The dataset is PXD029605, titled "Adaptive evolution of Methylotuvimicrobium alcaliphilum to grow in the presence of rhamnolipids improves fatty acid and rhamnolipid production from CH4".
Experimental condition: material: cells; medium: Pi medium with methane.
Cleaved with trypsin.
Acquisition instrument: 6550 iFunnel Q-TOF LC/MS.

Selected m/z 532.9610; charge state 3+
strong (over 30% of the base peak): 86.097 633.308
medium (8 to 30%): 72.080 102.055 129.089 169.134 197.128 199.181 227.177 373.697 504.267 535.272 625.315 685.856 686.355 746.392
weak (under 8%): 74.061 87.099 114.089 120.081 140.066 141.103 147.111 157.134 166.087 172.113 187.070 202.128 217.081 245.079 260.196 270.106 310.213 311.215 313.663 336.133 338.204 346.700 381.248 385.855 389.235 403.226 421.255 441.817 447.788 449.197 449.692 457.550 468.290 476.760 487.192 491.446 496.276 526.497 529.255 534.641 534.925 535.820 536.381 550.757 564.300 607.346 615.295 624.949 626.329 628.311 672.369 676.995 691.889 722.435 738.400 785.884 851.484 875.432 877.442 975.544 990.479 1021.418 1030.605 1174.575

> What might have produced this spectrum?
1) LLPVIADEIEDELK (prob. 99%)

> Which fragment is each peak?
72.080  Imm-V
74.061  y1++
86.097  Imm-L/I
87.099  Imm-L/I 13C
102.055  Imm-E
147.111  y1
169.134  internal-PV-CO
187.070  internal-AD
197.128  internal-PV
199.181  a2
227.177  b2
260.196  y2
310.213  internal-LPV
373.697  y6++
381.248  internal-PVIA
389.235  y3
496.276  internal-PVIAD
504.267  y4
536.381  b5
615.295  y5-H2O
625.315  internal-PVIADE
633.308  y5
685.856  y12++
686.355  y12++ 13C
722.435  b7
746.392  y6
851.484  b8
875.432  y7
990.479  y8
1174.575  y10

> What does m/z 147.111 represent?
That peak, m/z 147.111, is y1: the last residue (K), charge 1+.

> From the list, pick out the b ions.
b2, b5, b7 and b8.